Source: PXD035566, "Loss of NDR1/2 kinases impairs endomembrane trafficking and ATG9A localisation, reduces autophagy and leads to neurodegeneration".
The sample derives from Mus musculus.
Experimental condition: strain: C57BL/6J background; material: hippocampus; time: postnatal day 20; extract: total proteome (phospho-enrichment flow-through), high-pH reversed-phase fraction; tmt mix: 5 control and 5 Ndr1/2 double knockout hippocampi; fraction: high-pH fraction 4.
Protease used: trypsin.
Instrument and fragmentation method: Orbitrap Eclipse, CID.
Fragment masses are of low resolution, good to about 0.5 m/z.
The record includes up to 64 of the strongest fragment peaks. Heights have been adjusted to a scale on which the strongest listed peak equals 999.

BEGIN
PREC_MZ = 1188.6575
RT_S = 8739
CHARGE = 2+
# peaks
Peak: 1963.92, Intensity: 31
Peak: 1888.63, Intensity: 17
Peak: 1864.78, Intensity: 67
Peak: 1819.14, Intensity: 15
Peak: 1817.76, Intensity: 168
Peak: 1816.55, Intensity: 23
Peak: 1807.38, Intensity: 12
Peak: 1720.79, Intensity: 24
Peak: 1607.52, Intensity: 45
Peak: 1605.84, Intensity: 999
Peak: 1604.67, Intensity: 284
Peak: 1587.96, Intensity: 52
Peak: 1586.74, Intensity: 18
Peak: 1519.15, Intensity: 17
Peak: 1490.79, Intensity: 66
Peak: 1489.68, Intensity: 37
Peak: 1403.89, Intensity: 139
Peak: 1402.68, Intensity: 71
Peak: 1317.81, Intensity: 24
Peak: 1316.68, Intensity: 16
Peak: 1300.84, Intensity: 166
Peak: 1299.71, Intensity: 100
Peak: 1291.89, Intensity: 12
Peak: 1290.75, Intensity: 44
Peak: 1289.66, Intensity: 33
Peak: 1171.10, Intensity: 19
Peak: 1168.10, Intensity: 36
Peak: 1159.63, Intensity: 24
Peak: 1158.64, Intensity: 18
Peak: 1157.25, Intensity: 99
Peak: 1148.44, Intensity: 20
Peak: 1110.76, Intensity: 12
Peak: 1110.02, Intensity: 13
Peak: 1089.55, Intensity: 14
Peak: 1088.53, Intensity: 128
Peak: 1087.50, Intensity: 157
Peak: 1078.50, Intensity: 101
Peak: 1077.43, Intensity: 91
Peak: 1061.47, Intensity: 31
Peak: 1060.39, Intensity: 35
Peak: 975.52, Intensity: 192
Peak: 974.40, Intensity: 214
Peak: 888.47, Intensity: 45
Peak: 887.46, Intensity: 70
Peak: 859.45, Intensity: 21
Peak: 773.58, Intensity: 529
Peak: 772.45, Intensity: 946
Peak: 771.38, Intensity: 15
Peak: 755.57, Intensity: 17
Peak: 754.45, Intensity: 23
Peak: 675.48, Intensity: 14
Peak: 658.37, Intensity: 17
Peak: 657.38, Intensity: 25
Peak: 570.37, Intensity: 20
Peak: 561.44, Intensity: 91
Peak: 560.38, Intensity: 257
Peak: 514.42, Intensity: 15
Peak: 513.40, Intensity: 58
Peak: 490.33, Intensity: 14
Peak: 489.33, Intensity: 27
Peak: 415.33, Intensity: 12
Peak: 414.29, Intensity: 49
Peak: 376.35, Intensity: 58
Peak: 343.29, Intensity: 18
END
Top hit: [TMT6plex]-IAVGSDSDLVIW[Trp->Kynurenin]DPDALK[TMT6plex]
Confidence in the match: highly likely
Modifications: a TMT 6/10/11-plex tag on the N-terminus, oxidation to kynurenine on W12 and a TMT 6/10/11-plex tag on K18; Precursor error: +0.6 ppm; Intensity explained: 48%; Cleavages seen: 12 of 17; From protein: Dihydropyrimidinase-related protein 3 (Dpysl3, Q62188); Location: 401-418; Species: Mus musculus; Stretches of unproven order: I1-A2, S5-S7, V10-I11, D13-P14
Marked peaks: 376.35: y1, 414.29: b2, 415.33: b2+i, 489.33: y2, 513.40: b3, 514.42: b3+i, 560.38: y3, 561.44: y3+i, 570.37: b4, 675.48: y4, 772.45: y5 or b6, 859.45: b7, 887.46: y6, 888.47: y6+i, 974.40: b8, 1060.39: y7-17, 1077.43: y7, 1087.50: b9, 1088.53: b9+i, 1289.66: y9, 1299.71: b11, 1402.68: y10, 1489.68: b12, 1587.96: y12-17, 1604.67: b13 or y12